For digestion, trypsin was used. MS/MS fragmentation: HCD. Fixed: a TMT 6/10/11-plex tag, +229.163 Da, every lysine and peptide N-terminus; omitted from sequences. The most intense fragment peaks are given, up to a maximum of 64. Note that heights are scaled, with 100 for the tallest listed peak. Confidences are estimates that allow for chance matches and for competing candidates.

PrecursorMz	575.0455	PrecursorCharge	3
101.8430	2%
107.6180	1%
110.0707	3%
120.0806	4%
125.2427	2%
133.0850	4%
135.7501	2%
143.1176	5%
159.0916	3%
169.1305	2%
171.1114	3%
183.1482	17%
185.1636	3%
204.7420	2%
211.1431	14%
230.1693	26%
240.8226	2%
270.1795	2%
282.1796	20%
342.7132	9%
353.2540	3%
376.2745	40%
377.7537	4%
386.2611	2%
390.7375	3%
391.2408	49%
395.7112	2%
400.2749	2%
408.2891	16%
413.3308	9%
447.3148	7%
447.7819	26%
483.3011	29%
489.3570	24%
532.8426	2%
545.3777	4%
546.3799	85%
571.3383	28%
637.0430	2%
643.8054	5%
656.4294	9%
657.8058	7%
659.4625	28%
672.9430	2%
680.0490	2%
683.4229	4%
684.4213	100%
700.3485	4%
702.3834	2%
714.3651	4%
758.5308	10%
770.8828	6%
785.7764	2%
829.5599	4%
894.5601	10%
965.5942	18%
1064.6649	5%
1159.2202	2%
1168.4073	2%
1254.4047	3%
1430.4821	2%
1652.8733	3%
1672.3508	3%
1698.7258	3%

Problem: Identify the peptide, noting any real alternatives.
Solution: AVGGGLPLAVLGIK (prob. 90%)

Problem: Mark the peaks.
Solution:
376.2745: y1 +K
489.3570: y2 +I
546.3799: y3 +G
659.4625: y4 +L
758.5308: y5 +V
829.5599: y6 +A
400.2749: b2 +AV
571.3383: b5 +GGG
684.4213: b6 +L
894.5601: b8 +PL
965.5942: b9 +A
1064.6649: b10 +V
656.4294: a6
143.1176: internal-GL-CO
171.1114: internal-GL
183.1482: internal-LP-CO
211.1431: internal-LP
270.1795: internal-VLG
282.1796: internal-PLA
230.1693: whole tag

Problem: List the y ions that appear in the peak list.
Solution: y1, y2, y3, y4, y5 and y6.

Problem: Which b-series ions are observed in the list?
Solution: b2, b5, b6, b8, b9 and b10.

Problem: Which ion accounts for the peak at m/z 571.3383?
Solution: Peak at m/z 571.3383, assigned b5: the first 5 residues (AVGGG), charge 1+.